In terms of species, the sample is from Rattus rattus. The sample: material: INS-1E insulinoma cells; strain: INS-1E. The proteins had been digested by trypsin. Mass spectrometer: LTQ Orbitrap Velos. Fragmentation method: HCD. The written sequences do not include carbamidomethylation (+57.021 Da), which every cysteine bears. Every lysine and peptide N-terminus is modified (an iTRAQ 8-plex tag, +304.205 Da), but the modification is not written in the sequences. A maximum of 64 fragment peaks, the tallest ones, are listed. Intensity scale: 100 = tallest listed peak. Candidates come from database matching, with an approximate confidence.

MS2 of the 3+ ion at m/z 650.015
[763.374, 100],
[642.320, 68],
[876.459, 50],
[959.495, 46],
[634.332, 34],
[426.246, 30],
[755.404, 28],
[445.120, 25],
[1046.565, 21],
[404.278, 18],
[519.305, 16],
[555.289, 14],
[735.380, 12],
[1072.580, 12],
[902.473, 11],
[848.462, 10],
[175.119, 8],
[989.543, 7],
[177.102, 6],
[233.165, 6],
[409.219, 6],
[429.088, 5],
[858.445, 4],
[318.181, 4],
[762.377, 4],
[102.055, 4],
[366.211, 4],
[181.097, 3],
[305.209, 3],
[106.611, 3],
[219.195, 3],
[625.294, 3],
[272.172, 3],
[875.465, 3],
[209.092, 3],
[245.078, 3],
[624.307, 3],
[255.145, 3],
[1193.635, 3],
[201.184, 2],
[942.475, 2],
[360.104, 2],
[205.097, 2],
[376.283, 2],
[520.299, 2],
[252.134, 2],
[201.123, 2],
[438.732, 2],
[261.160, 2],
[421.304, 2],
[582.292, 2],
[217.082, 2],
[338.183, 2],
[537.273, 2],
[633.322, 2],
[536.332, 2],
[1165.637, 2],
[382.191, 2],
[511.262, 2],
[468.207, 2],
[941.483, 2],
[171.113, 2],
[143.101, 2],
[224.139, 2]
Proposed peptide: VDDEILGFISEAT(-18.01)PR
Posterior probability: 0.90
Modified residues: dehydration on T13
Chemical formula: C80[13C]7H138N21[15N]O28
Monoisotopic mass: 1947.0256 Da
Bonds covered: 13 of 14
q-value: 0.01
Source protein: Solute carrier family 25 member 3 (Tmpo, A0A8I6AFR4)
Position in protein: 534-548
Precursor neutral mass: 1947.023 Da
Peak assignments:
mz,ion
102.055,immonium E
171.113,internal LG
175.119,y1
177.102,internal GF-CO
181.097,internal T(-18.01)P
201.123,internal IS
205.097,internal GF
217.082,internal SE
233.165,internal FI-CO
245.078,internal DE
252.134,internal AT(-18.01)P
255.145,y2-NH3
261.160,internal FI
272.172,y2
305.209,intact tag
318.181,internal LGF
338.183,y3-NH3
360.104,internal DDE
376.283,a1
404.278,b1
409.219,y4-NH3
426.246,y4
519.305,b2
537.273,y5-H2O
555.289,y5
624.307,y6-H2O
625.294,y6-NH3
634.332,b3
642.320,y6
735.380,a4
755.404,y7
763.374,b4
848.462,a5
858.445,b5-H2O
876.459,b5
902.473,y8
941.483,y9-H2O
942.475,y9-NH3
959.495,y9
989.543,b6
1046.565,b7
1072.580,y10
1165.637,a8
1193.635,b8